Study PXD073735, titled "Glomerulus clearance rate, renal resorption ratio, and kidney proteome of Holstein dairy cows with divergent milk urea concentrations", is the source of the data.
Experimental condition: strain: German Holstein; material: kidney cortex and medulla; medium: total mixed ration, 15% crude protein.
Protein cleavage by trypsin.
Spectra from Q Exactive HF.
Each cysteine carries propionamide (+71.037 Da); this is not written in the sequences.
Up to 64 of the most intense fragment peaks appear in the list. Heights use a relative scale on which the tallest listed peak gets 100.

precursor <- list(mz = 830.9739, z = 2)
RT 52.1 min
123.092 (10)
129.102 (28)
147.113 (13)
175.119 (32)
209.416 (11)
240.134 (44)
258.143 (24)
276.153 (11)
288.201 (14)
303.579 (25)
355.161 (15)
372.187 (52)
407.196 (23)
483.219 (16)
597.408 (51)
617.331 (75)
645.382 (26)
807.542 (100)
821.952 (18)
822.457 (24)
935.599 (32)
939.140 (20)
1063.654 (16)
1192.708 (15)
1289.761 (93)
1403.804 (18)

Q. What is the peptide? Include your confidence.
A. EKNPEQQPIPLVLR [0.99]

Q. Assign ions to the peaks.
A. [(175.12, "y1"), (288.20, "y2"), (597.41, "y5"), (807.54, "y7"), (935.60, "y8"), (1063.65, "y9"), (1192.71, "y10"), (1289.76, "y11"), (645.38, "y11 2+"), (1403.80, "y12"), (258.14, "b2"), (372.19, "b3"), (240.13, "b2-H2O"), (355.16, "b3-NH3"), (821.95, "precursor-H2O 2+"), (822.46, "precursor-NH3 2+"), (483.22, "int(PEQQ)")]

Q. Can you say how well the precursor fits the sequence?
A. +1.5 ppm, based on a calculated m/z of 830.9727.

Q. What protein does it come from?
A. Rho GTPase activating protein 1 (ARHGAP1, A0AAA9SMB1), residues 261 to 274.

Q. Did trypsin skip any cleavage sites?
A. The number of missed sites is 1: after K2.

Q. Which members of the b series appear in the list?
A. b2 and b3.